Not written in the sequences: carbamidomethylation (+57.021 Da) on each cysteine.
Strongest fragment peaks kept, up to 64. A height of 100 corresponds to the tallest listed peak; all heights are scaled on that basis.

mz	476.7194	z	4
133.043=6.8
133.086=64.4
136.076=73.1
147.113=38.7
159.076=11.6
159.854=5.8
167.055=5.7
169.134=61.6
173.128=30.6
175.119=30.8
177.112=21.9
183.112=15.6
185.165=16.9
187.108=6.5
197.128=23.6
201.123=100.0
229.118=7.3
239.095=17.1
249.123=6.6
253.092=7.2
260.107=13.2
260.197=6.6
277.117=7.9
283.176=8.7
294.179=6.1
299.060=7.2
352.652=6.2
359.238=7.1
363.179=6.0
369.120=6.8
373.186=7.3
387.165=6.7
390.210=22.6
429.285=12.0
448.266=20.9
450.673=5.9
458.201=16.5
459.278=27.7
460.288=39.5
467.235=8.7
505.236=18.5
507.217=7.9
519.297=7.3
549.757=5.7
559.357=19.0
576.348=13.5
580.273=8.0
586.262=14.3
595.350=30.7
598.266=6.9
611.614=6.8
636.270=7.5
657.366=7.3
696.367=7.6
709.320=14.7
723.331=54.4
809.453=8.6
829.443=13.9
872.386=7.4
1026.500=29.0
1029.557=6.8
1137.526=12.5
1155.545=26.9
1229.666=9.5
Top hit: ADRDQYELLCLDNTR and a sodium ion in place of a proton (+21.982 Da), position not fixed by the fragments
Estimated confidence: 90%
Taxon: Homo sapiens
Matched peaks:
mz,ion
136.076,imm Y
175.119,y1
1155.545,y9
390.210,y3
505.236,y4
458.201,b4
586.262,b5
1137.526,y9-H2O
159.076,a2
507.217,b8^2
373.186,y3-NH3
133.043,imm C(cam)
611.614,y14^3
387.165,internal DRD
450.673,b7^2

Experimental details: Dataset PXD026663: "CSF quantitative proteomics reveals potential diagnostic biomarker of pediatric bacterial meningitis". Sample source (organism): Homo sapiens. The sample: material: cerebrospinal fluid. Enzymatic digestion was performed using trypsin. The instrument was Q Exactive. Processing: isotope clusters collapsed and converted to charge 1; other peaks left as measured.